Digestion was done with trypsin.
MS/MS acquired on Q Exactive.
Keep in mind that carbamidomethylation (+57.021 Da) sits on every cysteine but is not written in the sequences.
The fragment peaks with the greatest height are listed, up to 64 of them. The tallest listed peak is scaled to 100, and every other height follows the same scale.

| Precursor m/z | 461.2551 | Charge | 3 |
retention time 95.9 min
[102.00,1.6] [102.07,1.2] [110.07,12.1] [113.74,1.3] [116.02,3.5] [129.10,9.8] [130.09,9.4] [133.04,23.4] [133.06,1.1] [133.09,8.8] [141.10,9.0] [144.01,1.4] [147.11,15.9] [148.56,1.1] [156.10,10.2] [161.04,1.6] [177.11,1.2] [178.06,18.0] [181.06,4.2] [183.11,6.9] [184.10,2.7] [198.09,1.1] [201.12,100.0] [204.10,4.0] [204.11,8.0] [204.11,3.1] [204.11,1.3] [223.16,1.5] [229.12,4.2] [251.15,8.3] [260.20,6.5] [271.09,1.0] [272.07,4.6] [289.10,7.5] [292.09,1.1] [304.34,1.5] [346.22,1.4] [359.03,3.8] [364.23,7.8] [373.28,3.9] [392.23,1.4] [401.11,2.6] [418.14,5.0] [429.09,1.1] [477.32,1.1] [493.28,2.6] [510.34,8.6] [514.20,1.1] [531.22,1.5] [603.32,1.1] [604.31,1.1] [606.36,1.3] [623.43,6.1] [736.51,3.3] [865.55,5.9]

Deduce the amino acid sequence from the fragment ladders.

A neutral mass of 1380.743 Da follows from the precursor at m/z 461.2551 with charge 3+.

The y series goes from the C-terminus, and its starting value is water plus a proton (19.018):
y1 147.11: +128.09 = K
y2 260.20: +113.09 = L/I
y3 373.28: +113.08 = L/I
y4 510.34: +137.06 = H
y5 623.43: +113.09 = L/I
y6 736.51: +113.08 = L/I
y7 865.55: +129.04 = E
Subtract the last y ion from the whole peptide (MH+): 516.20 = a stretch that the mass alone does not identify

So far the sequence reads [gap 516.20]ELLHLLK, with masses in place of the unread parts. L is written for L/I.

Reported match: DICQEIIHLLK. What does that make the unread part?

516.20 = DIC[Carbamidomethyl]Q (calculated 516.200)
The peptide's calculated mass is 1380.744 Da.

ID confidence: almost certain, 99%
Marked peaks:
ion	m/z
Imm-H	110.07
y1-H2O	129.10
y1-NH3	130.09
Imm-C(cam)	133.04
y1	147.11
a2	201.12
IH-CO internal	223.16
b2	229.12
IH internal	251.15
y2	260.20
CQ internal	289.10
IIH internal	364.23
y3	373.28
CQE internal	418.14
IIHL internal	477.32
EIIH internal	493.28
y4	510.34
ICQE internal	531.22
y5	623.43
y6	736.51
y7	865.55